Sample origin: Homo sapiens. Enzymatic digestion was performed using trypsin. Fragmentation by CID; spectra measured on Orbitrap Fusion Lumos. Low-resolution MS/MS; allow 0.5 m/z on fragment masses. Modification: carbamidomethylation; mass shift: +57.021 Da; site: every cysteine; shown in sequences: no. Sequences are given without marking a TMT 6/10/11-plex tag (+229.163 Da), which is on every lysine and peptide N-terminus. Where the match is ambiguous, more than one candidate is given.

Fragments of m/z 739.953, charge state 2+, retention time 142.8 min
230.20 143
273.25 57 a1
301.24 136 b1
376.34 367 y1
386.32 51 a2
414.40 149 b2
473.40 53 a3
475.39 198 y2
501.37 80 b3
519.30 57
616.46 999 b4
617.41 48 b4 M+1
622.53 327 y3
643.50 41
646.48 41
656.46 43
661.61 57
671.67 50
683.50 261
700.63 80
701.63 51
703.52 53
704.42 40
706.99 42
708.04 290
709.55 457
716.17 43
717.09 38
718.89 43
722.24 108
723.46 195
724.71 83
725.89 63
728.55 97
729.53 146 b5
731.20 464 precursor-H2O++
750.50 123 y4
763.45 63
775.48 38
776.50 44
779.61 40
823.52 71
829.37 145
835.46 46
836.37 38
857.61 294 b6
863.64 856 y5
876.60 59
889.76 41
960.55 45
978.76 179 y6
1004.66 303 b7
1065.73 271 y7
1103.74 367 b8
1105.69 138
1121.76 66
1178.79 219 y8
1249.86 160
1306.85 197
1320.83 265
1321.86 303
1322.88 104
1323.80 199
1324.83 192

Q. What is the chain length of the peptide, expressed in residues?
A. The peptide is 9 residues long.

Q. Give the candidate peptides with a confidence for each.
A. ALSDLQFVK 0.99

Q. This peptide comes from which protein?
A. Metal transporter CNNM2 (CNNM2, Q9H8M5), residues 798 to 806.

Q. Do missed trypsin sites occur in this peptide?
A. It has none.